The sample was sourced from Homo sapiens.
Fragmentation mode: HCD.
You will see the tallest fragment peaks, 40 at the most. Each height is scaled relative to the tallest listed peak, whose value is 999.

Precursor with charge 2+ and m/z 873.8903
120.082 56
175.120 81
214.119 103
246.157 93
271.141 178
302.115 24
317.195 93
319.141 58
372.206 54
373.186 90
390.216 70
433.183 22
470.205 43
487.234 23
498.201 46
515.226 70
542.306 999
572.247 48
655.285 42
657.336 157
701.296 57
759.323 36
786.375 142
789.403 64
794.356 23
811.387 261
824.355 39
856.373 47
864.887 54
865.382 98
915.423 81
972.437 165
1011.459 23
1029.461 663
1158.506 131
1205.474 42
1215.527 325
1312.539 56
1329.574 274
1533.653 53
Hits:
- VNGFNGEGGEEDPQAAR (prob. 99%)
Chemical formula: C71H107N23O29
Calculated mass: 1745.7605 Da
Precursor mass error: +3.2 ppm
From protein: Guanine nucleotide-binding protein G(s) subunit alpha isoforms short (GNAS, P63092)
Position in protein: 65-81
Organism: Homo sapiens
Precursor neutral mass: 1745.766 Da
Stretches of unproven order: P13-Q14
Identified fragments: y1 (175.120), y2 (246.157), y3 (317.195), y5 (542.306), y6 (657.336), y7 (786.375), y8 (915.423), y9 (972.437), y10 (1029.461), y11 (1158.506), y12 (1215.527), y13 (1329.574), y15 (1533.653), y16²⁺ (824.355), b2 (214.119), b3 (271.141), b12 (1205.474), y10-H2O (1011.459), y13-NH3 (1312.539), b6-NH3 (572.247), b7-NH3 (701.296), precursor-H2O²⁺ (864.887), precursor-NH3²⁺ (865.382), int NGF (319.141), int NGFN (433.183), imm(F) (120.082)